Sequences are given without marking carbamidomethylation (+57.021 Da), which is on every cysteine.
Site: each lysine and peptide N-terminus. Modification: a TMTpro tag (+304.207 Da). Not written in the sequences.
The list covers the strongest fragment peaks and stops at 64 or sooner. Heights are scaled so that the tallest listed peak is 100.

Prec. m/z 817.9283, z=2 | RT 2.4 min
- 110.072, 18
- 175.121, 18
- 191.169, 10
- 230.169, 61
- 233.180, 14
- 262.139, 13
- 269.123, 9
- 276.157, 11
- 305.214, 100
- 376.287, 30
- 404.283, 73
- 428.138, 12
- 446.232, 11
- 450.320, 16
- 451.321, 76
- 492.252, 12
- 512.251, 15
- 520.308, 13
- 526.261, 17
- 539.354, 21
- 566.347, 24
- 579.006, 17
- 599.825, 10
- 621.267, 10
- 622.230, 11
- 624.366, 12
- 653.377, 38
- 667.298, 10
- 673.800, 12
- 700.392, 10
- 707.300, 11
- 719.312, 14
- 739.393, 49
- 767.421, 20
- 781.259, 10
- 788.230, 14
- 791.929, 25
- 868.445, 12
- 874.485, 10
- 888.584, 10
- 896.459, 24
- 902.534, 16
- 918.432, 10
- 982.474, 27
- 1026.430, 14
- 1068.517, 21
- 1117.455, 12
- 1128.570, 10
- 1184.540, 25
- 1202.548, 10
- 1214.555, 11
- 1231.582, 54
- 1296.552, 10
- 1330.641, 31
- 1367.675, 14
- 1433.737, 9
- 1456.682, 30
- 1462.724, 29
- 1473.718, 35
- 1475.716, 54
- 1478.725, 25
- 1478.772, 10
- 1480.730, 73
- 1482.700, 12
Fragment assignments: y1 = 451.321; y2 = 566.347; y3 = 653.377; y4 = 767.421; y5 = 896.459; y7 = 1068.517; y8 = 1231.582; b1 = 404.283; b3 = 624.366; b4 = 739.393; b5 = 868.445; b6 = 982.474; b8 = 1184.540; y8-NH3 = 1214.555; a1 = 376.287; a2 = 539.354; whole tag = 305.214
Ranked matches:
#1 VYGDENSDK (confident)
Modifications: only the fixed ones | Monoisotopic mass: 1633.8445 Da | Mass error: -1.5 ppm | Share of listed intensity explained: 43% | Bonds covered: 8 of 8 | Source protein: C-Jun-amino-terminal kinase-interacting protein 4 (SPAG9, O60271) | Species: Homo sapiens | Precursor neutral mass: 1633.842 Da

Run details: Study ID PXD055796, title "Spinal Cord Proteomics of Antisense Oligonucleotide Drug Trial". In terms of species, the sample is from Homo sapiens. The sample: run type: fraction series; material: spinal cord tissue; extract: high-pH reversed-phase peptide fraction; fraction: 56. The peptides result from digestion with trypsin. MS2 spectra: HCD, acquired on Orbitrap Astral.